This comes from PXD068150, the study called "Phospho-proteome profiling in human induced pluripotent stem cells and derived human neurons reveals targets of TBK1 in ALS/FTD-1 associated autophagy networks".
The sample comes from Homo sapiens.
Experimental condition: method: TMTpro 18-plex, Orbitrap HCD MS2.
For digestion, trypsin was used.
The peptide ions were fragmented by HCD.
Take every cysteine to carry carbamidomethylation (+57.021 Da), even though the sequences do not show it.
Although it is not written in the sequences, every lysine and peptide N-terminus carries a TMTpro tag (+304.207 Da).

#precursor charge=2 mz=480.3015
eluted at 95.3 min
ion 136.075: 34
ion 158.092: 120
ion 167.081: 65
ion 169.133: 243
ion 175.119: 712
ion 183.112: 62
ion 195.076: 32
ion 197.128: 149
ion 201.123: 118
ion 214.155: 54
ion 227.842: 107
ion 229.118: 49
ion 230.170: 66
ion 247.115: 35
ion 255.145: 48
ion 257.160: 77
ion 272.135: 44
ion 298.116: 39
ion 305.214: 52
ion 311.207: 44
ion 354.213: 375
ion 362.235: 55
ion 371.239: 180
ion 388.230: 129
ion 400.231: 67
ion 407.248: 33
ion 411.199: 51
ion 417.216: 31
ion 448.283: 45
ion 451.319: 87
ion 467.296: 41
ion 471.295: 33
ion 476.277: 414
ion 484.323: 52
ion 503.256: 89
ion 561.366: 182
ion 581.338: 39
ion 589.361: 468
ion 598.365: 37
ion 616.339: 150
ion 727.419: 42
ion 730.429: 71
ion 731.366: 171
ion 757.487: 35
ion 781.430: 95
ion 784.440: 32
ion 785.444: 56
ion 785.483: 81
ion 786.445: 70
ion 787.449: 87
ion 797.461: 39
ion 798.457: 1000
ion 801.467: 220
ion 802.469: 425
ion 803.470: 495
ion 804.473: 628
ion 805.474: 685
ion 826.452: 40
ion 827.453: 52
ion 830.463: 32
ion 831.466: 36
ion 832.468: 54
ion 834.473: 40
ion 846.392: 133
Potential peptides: {"GGGVPLR": 0.40}
Ion assignments:
- 175.12: y1 +R
- 484.32: y4 +VPL
- 598.37: y6 +GG
- 362.24: b1 +G
- 476.28: b3 +GG
- 785.48: b6 +VPL
- 158.09: y1-17
- 467.30: y4-17
- 581.34: y6-17
- 448.28: a3
- 757.49: a6
- 471.30: precursor-18^2+
- 305.21: whole tag